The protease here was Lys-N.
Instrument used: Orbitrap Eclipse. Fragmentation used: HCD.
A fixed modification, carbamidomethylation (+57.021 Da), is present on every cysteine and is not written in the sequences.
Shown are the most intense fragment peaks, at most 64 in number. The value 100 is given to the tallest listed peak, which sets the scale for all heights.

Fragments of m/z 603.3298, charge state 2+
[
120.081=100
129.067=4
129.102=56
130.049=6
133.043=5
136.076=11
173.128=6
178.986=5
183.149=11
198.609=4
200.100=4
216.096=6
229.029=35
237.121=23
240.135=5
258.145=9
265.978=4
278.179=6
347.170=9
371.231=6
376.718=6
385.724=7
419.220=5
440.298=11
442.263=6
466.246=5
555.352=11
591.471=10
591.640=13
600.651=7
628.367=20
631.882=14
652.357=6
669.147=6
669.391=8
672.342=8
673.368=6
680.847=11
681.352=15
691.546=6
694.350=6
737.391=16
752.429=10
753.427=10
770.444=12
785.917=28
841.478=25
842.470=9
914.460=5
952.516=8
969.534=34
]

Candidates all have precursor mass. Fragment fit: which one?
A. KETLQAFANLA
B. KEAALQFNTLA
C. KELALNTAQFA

C

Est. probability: 0.99
Peak identities:
m/z 237.121: y2
m/z 258.145: b2
m/z 371.231: b3
m/z 442.263: b4
m/z 555.352: b5
m/z 278.179: b5^2+
m/z 669.391: b6
m/z 770.444: b7
m/z 385.724: b7^2+
m/z 841.478: b8
m/z 969.534: b9
m/z 347.170: y3-H2O
m/z 240.135: b2-H2O
m/z 652.357: b6-NH3
m/z 752.429: b7-H2O
m/z 753.427: b7-NH3
m/z 376.718: b7-H2O^2+
m/z 952.516: b9-NH3
m/z 216.096: internal NT
m/z 120.081: imm(F)